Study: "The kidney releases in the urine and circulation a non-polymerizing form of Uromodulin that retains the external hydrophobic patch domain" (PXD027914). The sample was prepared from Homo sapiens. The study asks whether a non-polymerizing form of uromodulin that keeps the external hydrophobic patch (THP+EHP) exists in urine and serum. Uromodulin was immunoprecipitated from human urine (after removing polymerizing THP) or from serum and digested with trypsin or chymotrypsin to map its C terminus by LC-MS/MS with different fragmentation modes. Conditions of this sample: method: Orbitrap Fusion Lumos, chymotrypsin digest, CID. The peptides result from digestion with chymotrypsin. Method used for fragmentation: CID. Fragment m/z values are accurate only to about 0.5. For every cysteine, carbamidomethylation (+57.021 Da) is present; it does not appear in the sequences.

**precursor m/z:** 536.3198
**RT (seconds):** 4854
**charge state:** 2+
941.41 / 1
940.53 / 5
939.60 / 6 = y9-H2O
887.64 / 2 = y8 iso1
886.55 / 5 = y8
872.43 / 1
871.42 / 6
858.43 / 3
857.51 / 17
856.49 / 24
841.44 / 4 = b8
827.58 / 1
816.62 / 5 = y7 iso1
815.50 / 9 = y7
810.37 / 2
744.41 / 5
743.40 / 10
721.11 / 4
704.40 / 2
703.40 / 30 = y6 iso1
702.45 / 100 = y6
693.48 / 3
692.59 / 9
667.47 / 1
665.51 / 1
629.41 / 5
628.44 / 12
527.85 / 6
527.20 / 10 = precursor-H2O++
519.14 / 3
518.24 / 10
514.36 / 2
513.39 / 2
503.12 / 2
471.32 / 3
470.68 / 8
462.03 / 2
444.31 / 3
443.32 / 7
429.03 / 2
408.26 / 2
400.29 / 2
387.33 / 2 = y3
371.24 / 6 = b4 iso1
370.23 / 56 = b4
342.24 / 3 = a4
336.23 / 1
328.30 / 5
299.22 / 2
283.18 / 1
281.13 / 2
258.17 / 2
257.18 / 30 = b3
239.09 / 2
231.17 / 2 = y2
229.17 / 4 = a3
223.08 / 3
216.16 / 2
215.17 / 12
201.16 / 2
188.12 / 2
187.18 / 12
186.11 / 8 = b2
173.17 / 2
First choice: NAALPAFRVL
Assignment confidence: secure, 99%
Modifications: none
Chemical formula: C50H82N14O12
Calculated mass: 1070.6237 Da
Mass error: +1.3 ppm
Share of listed intensity explained: 57%
Cleavages seen: 5 of 9
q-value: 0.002
Protein: IgGFc-binding protein (FCGBP, Q9Y6R7)
Organism: Homo sapiens
Peptide ends: one end was not made by the enzyme
Residues the ladder does not order: N1-A2, P5-F7, V9-L10